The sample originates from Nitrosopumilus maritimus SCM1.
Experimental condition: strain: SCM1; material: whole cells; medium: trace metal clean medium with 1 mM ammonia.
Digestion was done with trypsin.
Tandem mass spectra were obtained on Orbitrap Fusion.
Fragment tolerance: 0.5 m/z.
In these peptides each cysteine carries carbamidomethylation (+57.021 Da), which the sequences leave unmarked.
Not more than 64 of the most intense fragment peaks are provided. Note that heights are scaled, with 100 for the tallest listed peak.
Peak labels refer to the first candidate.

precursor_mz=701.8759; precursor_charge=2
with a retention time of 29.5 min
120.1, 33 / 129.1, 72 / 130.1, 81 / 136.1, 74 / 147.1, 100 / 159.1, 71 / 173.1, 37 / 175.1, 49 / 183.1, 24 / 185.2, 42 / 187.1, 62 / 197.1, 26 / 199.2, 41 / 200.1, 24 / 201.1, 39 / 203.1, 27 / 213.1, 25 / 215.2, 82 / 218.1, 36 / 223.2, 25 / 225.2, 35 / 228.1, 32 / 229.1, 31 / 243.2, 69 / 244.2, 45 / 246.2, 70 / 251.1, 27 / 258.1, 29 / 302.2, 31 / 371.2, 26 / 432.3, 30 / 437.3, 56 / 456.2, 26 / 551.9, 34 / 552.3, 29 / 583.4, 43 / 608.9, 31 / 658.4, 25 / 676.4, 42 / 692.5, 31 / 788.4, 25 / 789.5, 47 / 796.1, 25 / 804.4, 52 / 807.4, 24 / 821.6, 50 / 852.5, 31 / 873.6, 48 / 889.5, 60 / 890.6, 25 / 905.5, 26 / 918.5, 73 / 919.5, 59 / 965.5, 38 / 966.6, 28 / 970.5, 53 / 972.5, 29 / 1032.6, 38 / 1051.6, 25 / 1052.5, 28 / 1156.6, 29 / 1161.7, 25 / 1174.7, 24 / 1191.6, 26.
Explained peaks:
147.1 y1
804.4 y8
918.5 y9
243.2 b2
129.1 y1-18
225.2 b2-18
215.2 a2
692.5 parent-18^2
What it could be:
1. EIELNAESISGIK [fairly high]
Modified residues: none
Elemental formula: C60H103N15O23
From protein: DUF1059 domain-containing protein (Nmar_0235, A9A303)
Residues: 43-55
Protein's organism: Nitrosopumilus maritimus
Observed mass: 1401.737 Da